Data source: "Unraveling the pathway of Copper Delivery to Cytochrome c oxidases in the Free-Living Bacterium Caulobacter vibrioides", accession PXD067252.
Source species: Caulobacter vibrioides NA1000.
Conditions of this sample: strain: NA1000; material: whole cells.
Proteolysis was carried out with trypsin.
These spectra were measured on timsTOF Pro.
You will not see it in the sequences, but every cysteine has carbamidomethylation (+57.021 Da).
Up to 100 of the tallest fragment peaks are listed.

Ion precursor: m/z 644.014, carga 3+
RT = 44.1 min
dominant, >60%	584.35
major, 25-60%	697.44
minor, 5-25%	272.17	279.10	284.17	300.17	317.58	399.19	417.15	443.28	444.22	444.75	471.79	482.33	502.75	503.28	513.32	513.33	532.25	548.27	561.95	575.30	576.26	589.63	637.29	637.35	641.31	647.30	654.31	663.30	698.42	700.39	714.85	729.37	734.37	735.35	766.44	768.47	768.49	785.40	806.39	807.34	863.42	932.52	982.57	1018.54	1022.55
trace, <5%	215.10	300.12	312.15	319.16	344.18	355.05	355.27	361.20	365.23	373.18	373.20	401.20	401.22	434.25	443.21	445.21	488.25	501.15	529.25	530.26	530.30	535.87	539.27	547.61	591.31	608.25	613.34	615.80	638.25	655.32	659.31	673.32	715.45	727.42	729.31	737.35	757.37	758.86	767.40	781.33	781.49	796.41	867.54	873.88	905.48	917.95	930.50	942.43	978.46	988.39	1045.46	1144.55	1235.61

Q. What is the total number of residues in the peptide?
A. The peptide is 18 residues long.

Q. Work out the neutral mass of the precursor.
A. Mass (neutral) 1929.020 Da, computed as (m/z − 1.00728) × 3.

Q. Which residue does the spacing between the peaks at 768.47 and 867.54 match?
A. The gap is 99.07, which matches valine (V), residue mass 99.07.

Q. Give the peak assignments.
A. 272.17 y2; 513.32 y4; 584.35 y5; 697.44 y6; 768.47 y7; 867.54 y8; 982.57 y9; 401.20 b4; 785.40 b8; 284.17 y5-NH3 2+; 654.31 b7-H2O; 767.40 b8-H2O; 1144.55 b11-H2O; 576.26 internal PSLYD

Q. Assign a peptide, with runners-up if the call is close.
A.
* SALESPSLYDVAIAQLPR (secure, 99%)
Further peaks fit a co-eluting peptide: IGVLVAVESTGDK (2+, m/z 644.36): 319.16 y3; 482.33 b5; 735.35 y7; 806.39 y8; 1018.54 y10